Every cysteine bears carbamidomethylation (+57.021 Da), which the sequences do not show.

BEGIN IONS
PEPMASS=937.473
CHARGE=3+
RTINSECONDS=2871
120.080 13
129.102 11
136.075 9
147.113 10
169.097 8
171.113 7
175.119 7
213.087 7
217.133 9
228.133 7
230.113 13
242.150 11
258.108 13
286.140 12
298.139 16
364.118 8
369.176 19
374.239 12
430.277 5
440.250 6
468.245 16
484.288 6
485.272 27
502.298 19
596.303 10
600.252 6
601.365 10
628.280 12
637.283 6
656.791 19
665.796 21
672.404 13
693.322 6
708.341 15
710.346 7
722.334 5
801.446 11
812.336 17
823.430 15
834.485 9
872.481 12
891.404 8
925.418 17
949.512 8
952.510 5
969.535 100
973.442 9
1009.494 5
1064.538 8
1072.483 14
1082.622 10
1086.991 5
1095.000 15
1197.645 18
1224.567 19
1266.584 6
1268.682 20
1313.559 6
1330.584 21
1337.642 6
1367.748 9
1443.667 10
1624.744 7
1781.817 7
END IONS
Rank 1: LQM(ox)NGHDIFGGSGIVADLPAEAVQNIK
Est. probability: 0.99
Matched intensity: 71%
Bonds covered: 18 of 26
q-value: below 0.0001
Matched peaks: 147.113 (y1), 374.239 (y3), 502.298 (y4), 601.365 (y5), 672.404 (y6), 801.446 (y7), 872.481 (y8), 969.535 (y9), 485.272 (y9^2), 1082.622 (y10), 1197.645 (y11), 1268.682 (y12), 1367.748 (y13), 242.150 (b2), 812.336 (b7), 925.418 (b8), 1072.483 (b9), 637.283 (b12^2), 1330.584 (b13), 665.796 (b13^2), 1443.667 (b14), 722.334 (b14^2), 129.102 (y1-18), 484.288 (y4-18), 952.510 (y9-17), 628.280 (b12-18^2), 1266.584 (b13-64), 1313.559 (b13-17), 656.791 (b13-18^2), 169.097 (int. PA), 171.113 (int. GI), 228.133 (int. VQ), 286.140 (int. VAD), 298.139 (int. PAE), 369.176 (int. PAEA), 468.245 (int. PAEAV), 596.303 (int. PAEAVQ), 120.080 (imm F)
Apparently also in the isolation window: NETMDPFYGTSNDICDDFKEALAR, 3+, precursor 937.07. Ions: 175.119 (y1), 430.277 (y4), 834.485 (y7), 949.512 (y8), 1064.538 (y9), 1224.567 (y10), 1337.642 (y11)

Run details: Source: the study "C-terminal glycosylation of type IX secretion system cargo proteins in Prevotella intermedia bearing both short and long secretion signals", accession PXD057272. The sample material stems from Prevotella intermedia ATCC 25611 = DSM 20706. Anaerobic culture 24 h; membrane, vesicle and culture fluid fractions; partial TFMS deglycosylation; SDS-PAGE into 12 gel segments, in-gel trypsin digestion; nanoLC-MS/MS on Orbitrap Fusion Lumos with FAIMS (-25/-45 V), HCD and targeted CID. Proteins were subjected to digestion with trypsin. Instrument | Orbitrap Fusion Lumos.